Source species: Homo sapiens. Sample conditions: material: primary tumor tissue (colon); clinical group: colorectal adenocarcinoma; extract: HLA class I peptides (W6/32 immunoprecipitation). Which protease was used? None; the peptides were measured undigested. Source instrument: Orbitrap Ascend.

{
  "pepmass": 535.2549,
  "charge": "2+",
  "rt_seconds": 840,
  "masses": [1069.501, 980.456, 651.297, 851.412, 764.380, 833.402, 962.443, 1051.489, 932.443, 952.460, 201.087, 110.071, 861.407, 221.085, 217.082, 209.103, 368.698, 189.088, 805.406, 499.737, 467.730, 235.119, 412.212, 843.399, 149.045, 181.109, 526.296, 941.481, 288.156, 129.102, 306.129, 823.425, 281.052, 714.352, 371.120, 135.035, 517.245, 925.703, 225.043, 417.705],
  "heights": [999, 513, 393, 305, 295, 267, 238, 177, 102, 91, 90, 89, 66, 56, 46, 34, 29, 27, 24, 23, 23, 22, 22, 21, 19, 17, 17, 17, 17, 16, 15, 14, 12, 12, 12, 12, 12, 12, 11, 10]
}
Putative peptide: HARNGDLSEA, 99%
Matched intensity: 86% | Backbone bonds with an ion: 6 of 9
Labelled peaks: immonium H at 110.07; a2 at 181.11; int. SE-CO at 189.09; y2-H2O at 201.09; b2 at 209.10; int. SE at 217.08; y3 at 306.13; b6 at 651.30; b7 at 764.38; b8-H2O at 833.40; y8-H2O at 843.40; b8 at 851.41; y8 at 861.41; y9 at 932.44; a9 at 952.46; b9-H2O at 962.44; b9 at 980.46; precursor at 1069.50